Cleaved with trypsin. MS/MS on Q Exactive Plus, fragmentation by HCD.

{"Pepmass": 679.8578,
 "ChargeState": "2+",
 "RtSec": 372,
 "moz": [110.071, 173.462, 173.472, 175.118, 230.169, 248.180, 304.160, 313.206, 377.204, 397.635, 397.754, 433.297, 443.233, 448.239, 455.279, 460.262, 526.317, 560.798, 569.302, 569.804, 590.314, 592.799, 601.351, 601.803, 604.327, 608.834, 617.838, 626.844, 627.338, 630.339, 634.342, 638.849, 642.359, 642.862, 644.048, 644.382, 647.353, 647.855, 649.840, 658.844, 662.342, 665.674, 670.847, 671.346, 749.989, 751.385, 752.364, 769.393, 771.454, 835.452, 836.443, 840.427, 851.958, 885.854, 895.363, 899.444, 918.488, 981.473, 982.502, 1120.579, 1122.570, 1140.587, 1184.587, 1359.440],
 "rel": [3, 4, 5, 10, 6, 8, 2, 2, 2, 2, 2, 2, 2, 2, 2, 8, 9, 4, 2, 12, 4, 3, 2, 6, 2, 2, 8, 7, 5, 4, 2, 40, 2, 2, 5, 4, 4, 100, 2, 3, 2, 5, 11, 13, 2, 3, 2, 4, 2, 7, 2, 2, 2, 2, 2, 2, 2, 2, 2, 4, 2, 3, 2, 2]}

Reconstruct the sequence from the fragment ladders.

Precursor at m/z 679.8578 and 2+, hence neutral mass 1357.701 Da.

With water plus a proton (19.018) as the starting point, the y ladder from the C-terminus reads:
y1 175.118: +156.100 = R
y2 304.160: +129.042 = E
y3 460.262: +156.102 = R
y? 769.393: +309.131 = a gap, left open
y? 840.427: +71.034 = A
y? 982.502: +142.075 = a mass that would fit A + A
Subtracting the last y ion from MH+: 376.21 = M(+15.99) with the terminal +229.16

b ions: N-terminus first, starting mass one proton (1.007):
b1 377.204: +376.197 = M(+15.99) with the terminal +229.16
b2 448.239: +71.035 = A
b4 590.314: +142.075 = a mass that would fit A + A
b? 899.444: +309.130 = a gap, left open
b? 1184.587: +285.143 = a gap consistent with E + R, or V + W
Gap between the last b ion and the whole peptide (MH+, less water): 156.11 = R

Given the precursor mass, the b ion at 448.239 and the y ion at 840.427 break bonds that are 71.05 apart: A

From these steps alone: (tmt)-M(ox)AAA[309.130 Da]RER.

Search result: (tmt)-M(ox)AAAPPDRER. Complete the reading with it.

PPD accounts for the 309.130 gap (calc. 309.132).
The whole peptide comes to 1357.698 Da, against 1357.701 measured.

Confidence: firm, 99%
Peak annotations:
- 175.118: y1
- 230.169: cleaved tag
- 304.160: y2
- 377.204: b1
- 443.233: y3-NH3
- 448.239: b2
- 455.279: b3-CH4SO
- 460.262: y3
- 526.317: b4-CH4SO
- 590.314: b4
- 592.799: b9++
- 647.855: p-CH4SO++
- 670.847: p-H2O++
- 671.346: p-NH3++
- 751.385: y6-H2O
- 752.364: y6-NH3
- 769.393: y6
- 835.452: b7-CH4SO
- 840.427: y7
- 899.444: b7
- 982.502: y9
- 1184.587: b9